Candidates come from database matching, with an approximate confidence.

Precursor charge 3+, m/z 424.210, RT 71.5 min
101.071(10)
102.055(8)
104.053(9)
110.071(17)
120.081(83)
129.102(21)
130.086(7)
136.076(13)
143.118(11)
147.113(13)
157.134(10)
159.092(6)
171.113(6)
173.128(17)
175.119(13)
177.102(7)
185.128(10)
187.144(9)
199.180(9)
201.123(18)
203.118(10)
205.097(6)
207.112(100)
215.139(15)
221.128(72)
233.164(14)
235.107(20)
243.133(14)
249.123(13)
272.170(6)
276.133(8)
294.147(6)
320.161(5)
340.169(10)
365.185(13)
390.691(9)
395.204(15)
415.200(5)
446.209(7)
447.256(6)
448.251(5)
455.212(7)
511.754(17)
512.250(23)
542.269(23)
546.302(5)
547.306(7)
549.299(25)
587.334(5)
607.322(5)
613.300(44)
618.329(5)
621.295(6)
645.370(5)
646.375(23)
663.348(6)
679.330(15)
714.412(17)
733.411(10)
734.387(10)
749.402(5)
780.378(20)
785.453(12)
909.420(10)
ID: TFLETHFGYR (firm)
Mods: none | Chemical formula: C60H83N15O16 | Monoisotopic mass: 1269.6142 Da | Source protein: VOC domain-containing protein (RL0672, Q1MLI7) | Organism: Rhizobium johnstonii | Order not fixed by the main ion series: T1-F2, G8-Y9
Peak annotations:
101.071(10) "n/a"
102.055(8) "E immonium"
104.053(9) "n/a"
110.071(17) "H immonium"
120.081(83) "F immonium"
129.102(21) "n/a"
130.086(7) "n/a"
136.076(13) "Y immonium"
143.118(11) "n/a"
147.113(13) "n/a"
157.134(10) "n/a"
159.092(6) "n/a"
171.113(6) "n/a"
173.128(17) "n/a"
175.119(13) "y1"
177.102(7) "n/a"
185.128(10) "n/a"
187.144(9) "n/a"
199.180(9) "n/a"
201.123(18) "n/a"
203.118(10) "n/a"
205.097(6) "n/a"
207.112(100) "n/a"
215.139(15) "n/a"
221.128(72) "a2"
233.164(14) "n/a"
235.107(20) "n/a"
243.133(14) "n/a"
249.123(13) "b2"
272.170(6) "n/a"
276.133(8) "n/a"
294.147(6) "n/a"
320.161(5) "n/a"
340.169(10) "y5^2"
365.185(13) "b6^2"
390.691(9) "y6^2"
395.204(15) "y3"
415.200(5) "n/a"
446.209(7) "y7-H2O^2"
447.256(6) "n/a"
448.251(5) "n/a"
455.212(7) "y7^2"
511.754(17) "y8^2"
512.250(23) "n/a"
542.269(23) "y4"
546.302(5) "n/a"
547.306(7) "n/a"
549.299(25) "n/a"
587.334(5) "n/a"
607.322(5) "n/a"
613.300(44) "n/a"
618.329(5) "n/a"
621.295(6) "n/a"
645.370(5) "n/a"
646.375(23) "n/a"
663.348(6) "n/a"
679.330(15) "y5"
714.412(17) "n/a"
733.411(10) "n/a"
734.387(10) "n/a"
749.402(5) "n/a"
780.378(20) "y6"
785.453(12) "n/a"
909.420(10) "y7"

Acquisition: Protein cleavage by trypsin. Instrument: Orbitrap Exploris 480; fragmentation: HCD.